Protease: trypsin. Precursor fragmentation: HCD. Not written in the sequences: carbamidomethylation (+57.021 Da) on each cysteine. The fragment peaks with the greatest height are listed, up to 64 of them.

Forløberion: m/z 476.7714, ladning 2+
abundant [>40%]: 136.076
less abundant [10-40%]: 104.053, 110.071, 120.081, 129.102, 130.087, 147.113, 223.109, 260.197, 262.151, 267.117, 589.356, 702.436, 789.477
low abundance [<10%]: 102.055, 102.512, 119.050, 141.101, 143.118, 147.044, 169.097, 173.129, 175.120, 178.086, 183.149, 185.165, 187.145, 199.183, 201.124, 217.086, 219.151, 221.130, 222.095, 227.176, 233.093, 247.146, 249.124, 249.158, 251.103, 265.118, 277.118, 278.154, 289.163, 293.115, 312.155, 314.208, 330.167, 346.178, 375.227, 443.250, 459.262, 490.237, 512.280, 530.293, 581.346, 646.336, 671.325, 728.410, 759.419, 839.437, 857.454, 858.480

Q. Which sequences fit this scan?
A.
  YSLLTDLK	99%

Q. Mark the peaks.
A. 147.113 y1; 260.197 y2; 375.227 y3; 589.356 y5; 702.436 y6; 789.477 y7; 251.103 b2; 129.102 y1-H2O; 130.087 y1-NH3; 233.093 b2-H2O; 346.178 b3-H2O; 459.262 b4-H2O; 223.109 a2; 173.129 internal SL-CO; 199.183 internal LL-CO; 201.124 internal SL; 227.176 internal LL; 312.155 internal LTD-H2O; 314.208 internal SLL; 330.167 internal LTD; 443.250 internal LLTD; 136.076 immonium Y

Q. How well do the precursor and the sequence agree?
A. Error in ppm: +0.6 (calculated m/z 476.7711).